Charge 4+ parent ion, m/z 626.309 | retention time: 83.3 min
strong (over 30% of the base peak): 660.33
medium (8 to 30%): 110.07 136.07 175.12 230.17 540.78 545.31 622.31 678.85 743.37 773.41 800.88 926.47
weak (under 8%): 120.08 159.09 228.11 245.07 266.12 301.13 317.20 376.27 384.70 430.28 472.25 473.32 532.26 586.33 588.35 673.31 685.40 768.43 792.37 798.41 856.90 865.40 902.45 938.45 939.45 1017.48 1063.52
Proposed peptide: [TMT6plex]-SIDDLEDQ[Deamidated]LYHQLEQNRR
How sure: 99%
Next best: none in contention
Modified residues: a TMT 6/10/11-plex tag on the N-terminus and deamidation on Q8; Theoretical neutral mass: 2501.2349 Da; Intensity explained: 84%; Protein: Tropomyosin 1, alpha (Tpm1, E9Q452); Organism: Mus musculus; Neutral mass: 2501.207 Da
Peak labels: b4 (660.33) | immonium H (110.07) | b3 (545.31) | y9²⁺ (622.31) | immonium Y (136.07) | b5 (773.41) | y12²⁺ (800.88) | y11²⁺ (743.37) | y1 (175.12) | y8²⁺ (540.78) | y7-NH3 (926.47) | intact tag (230.17) | y10²⁺ (678.85) | int. ED (245.07) | b2 (430.28) | b7 (1017.48) | y6-NH3 (798.41) | b1 (317.20) | y13²⁺ (865.40) | int. YH (301.13) | y8-NH3²⁺ (532.26) | y13-NH3²⁺ (856.90) | b6 (902.45) | y8-NH3 (1063.52) | y7²⁺ (472.25) | y12-NH3²⁺ (792.37) | int. HQ (266.12)

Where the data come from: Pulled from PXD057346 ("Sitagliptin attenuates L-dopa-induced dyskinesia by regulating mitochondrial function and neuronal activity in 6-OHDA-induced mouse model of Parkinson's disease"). The sample comes from Mus musculus. The sample: run type: fraction series; material: striatum; mixed conditions: vehicle + L-dopa and sitagliptin + L-dopa; fraction: fraction 09. Digestion protease: trypsin. Instrument and fragmentation method: Orbitrap Exploris 240, HCD.